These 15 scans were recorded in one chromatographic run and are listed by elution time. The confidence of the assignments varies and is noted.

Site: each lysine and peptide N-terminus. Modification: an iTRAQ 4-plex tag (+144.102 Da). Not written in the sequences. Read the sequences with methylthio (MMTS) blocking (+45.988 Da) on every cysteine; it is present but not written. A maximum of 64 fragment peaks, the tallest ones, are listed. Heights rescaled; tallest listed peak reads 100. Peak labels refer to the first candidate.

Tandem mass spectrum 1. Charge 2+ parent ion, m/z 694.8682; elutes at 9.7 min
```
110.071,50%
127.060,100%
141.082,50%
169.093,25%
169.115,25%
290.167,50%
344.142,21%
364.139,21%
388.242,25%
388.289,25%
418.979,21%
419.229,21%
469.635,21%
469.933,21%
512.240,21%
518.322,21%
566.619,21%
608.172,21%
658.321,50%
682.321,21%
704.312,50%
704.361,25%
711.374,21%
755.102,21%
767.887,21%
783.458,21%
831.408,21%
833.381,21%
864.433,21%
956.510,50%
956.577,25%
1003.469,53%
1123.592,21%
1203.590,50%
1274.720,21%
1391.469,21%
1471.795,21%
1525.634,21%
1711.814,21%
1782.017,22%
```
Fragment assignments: nothing assigned
Rank 1: unknown

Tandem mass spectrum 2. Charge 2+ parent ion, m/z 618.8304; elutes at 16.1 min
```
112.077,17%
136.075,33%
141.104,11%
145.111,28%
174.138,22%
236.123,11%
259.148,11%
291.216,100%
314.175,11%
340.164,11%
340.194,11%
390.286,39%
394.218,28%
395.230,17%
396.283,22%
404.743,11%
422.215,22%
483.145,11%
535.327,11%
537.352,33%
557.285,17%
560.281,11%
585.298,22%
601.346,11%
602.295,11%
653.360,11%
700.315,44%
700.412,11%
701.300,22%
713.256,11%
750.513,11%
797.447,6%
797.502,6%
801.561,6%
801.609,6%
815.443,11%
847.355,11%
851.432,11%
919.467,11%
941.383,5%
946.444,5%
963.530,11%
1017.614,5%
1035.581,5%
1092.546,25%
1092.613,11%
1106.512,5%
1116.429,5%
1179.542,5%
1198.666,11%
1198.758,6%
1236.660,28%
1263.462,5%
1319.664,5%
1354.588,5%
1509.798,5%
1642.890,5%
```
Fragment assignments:
136.075,immonium Y
145.111,tag ion
174.138,a1
259.148,b2
291.216,y1
390.286,y2
394.218,a3
422.215,b3
537.352,y3
700.315,b5
815.443,y5
946.444,b7
1236.660,prec
Rank 1: GGYYDFVK
Confidence: 55%

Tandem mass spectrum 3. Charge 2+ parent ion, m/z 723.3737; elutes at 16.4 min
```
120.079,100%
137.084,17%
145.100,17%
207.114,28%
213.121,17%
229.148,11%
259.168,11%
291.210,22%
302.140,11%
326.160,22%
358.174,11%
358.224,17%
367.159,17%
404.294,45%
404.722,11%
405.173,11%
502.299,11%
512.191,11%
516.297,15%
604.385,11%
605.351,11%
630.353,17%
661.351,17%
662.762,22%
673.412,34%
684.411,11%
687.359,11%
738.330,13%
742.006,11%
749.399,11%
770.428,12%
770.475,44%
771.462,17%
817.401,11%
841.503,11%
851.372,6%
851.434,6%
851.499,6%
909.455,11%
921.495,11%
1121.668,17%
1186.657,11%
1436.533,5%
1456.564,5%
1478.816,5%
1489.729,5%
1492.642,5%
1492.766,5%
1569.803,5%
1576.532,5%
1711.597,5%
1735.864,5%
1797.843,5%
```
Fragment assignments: nothing assigned
Rank 1: unidentified

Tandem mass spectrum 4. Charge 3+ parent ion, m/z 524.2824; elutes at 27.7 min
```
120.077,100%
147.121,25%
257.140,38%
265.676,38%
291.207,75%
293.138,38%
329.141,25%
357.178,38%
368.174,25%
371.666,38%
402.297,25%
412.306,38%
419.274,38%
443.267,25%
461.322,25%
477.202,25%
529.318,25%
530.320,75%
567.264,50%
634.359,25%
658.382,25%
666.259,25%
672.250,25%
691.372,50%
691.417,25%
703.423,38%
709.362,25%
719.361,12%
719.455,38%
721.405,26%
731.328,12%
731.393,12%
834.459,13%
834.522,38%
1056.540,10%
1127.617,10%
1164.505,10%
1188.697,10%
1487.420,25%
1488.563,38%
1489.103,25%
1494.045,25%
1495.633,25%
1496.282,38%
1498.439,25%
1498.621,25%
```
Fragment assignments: nothing assigned
Rank 1: not identified

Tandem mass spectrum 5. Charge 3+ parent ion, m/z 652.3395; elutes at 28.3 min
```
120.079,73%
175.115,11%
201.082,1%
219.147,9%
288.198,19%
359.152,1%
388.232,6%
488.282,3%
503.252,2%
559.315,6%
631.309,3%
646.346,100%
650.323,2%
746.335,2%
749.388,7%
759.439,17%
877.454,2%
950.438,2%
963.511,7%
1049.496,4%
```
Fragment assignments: nothing assigned
Rank 1: no peptide assigned

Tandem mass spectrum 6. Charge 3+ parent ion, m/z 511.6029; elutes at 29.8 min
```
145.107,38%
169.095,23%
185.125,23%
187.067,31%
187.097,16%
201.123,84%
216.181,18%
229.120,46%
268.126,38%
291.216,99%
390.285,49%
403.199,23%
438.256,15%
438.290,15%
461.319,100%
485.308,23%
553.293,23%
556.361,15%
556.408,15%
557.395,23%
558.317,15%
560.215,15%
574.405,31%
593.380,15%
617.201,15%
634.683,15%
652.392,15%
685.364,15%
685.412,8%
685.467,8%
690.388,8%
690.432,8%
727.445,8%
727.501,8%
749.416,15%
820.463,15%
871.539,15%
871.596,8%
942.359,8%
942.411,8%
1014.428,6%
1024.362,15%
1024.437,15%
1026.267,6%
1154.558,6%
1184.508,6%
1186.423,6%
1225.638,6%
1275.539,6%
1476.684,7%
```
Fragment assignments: nothing assigned
Rank 1: unassigned

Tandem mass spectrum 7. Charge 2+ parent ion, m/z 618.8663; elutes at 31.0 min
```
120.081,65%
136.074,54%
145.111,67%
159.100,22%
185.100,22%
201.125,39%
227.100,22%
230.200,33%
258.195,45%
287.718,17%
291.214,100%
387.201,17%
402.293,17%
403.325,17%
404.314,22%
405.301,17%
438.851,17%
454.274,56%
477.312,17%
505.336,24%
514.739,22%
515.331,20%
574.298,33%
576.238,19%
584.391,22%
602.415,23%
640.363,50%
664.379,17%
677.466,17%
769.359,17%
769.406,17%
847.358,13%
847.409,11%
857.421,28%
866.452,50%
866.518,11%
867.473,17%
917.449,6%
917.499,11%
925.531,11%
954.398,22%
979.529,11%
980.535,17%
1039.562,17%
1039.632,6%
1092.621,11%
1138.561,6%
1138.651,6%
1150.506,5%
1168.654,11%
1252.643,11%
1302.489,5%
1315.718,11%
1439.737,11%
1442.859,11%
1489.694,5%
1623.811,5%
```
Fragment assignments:
136.074,immonium Y
145.111,tag ion
230.200,a1
258.195,b1
291.214,y1
454.274,y2
640.363,y3
769.406,y4
866.452,y5
979.529,y6
Rank 1: LLPEWYK
Confidence: 90%
Formula: C56[13C]6H93N11[15N]2O13; Cleavages seen: 6 of 6

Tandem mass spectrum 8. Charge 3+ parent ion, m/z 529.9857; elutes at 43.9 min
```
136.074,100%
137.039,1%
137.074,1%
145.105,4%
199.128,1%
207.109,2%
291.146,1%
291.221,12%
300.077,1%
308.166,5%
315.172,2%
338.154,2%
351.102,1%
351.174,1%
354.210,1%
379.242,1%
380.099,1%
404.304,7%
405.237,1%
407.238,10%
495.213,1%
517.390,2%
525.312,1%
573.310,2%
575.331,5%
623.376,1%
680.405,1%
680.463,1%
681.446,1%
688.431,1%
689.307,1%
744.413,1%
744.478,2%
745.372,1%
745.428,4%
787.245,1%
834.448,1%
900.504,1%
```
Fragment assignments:
136.074,immonium Y
379.242,a2
404.304,y2
407.238,b2
517.390,y3
575.331,b4
745.428,b6
Rank 1: YVPAIGYYILK
Confidence: 70%

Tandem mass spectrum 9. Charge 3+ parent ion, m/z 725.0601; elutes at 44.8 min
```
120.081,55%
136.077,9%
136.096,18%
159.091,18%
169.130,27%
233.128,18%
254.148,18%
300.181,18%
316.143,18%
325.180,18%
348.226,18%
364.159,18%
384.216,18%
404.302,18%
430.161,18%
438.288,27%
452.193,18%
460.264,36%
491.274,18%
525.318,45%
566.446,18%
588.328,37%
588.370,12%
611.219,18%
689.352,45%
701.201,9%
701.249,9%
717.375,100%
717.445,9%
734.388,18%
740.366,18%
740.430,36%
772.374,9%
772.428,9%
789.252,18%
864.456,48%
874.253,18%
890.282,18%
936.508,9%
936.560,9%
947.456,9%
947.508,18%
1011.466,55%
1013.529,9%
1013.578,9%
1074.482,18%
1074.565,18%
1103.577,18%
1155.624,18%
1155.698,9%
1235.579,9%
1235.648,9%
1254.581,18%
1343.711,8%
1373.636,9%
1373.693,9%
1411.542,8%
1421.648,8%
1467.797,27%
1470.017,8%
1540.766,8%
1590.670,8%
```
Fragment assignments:
120.081,immonium F
438.288,y2
460.264,b3
525.318,y3
588.328,b4
717.375,b5
864.456,b6
1011.466,b7
Rank 1: LAMQEFM[Oxidation]ILPVGASSFK
Confidence: 90%
Formula: C94[13C]6H161N21[15N]2O26S2; Cleavages seen: 7 of 16

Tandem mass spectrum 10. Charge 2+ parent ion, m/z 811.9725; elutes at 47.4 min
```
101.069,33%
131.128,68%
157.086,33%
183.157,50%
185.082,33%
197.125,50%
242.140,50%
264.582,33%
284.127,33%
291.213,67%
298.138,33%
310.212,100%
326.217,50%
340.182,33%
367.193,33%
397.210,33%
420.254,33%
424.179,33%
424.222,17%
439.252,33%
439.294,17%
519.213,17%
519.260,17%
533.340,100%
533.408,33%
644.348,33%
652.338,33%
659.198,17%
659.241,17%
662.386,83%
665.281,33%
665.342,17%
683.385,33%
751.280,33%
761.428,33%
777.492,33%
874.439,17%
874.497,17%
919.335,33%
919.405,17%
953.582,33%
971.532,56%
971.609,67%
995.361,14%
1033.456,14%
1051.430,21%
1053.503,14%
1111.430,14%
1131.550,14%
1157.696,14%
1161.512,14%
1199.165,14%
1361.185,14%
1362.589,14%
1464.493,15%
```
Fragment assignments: nothing assigned
Rank 1: not identified

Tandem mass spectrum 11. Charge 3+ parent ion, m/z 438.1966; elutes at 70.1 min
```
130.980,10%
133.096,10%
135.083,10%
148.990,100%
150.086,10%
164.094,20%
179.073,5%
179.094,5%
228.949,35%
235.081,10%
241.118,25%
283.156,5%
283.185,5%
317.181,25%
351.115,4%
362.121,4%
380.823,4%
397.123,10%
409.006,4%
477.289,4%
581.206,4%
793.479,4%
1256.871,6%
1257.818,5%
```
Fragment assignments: nothing assigned
Rank 1: none found

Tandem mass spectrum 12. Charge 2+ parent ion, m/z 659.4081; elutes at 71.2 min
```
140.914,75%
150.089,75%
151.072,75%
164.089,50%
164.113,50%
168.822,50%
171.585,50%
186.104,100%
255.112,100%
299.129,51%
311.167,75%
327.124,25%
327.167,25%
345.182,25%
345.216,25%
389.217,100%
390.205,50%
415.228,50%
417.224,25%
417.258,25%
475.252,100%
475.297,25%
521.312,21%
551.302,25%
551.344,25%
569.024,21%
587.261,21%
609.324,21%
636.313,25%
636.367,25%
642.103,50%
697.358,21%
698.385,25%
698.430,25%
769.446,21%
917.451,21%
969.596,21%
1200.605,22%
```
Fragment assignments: nothing assigned
Rank 1: no confident match

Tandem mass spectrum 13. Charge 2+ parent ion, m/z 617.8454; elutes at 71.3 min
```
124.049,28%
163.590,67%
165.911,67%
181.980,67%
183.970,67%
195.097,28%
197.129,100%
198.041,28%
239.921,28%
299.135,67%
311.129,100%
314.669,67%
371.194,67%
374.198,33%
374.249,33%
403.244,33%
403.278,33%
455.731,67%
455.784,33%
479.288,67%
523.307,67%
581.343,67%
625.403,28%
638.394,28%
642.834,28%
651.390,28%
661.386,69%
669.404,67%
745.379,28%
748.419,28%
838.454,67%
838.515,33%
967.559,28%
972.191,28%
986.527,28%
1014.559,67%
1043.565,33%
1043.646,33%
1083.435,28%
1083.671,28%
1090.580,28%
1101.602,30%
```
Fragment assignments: nothing assigned
Rank 1: no reliable match

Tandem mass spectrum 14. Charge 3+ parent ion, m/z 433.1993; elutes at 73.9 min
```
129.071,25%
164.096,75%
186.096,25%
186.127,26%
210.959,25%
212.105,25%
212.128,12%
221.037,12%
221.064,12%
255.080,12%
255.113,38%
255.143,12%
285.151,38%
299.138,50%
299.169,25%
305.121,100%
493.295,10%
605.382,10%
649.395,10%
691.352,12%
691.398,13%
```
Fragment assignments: nothing assigned
Rank 1: no reliable match

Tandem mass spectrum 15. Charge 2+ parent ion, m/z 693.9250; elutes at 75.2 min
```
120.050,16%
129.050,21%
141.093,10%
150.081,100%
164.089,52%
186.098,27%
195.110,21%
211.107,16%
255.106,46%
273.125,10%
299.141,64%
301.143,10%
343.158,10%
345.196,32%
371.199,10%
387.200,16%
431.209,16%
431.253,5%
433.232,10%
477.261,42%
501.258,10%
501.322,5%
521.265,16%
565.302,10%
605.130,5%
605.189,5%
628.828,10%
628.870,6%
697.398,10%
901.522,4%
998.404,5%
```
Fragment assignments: nothing assigned
Rank 1: unassigned

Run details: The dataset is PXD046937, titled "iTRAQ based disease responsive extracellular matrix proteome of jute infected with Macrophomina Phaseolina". The sample was prepared from Corchorus olitorius. The sample: run type: fraction series; material: seedling extracellular matrix; extract: CaCl2-extracted cell wall proteins; itraq mix: uninfected control (114), Macrophomina phaseolina infected 24 h (115), 48 h (116), 96 h (117); fraction: SCX fraction 1. The protease here was trypsin. Instrument used: TripleTOF 6600.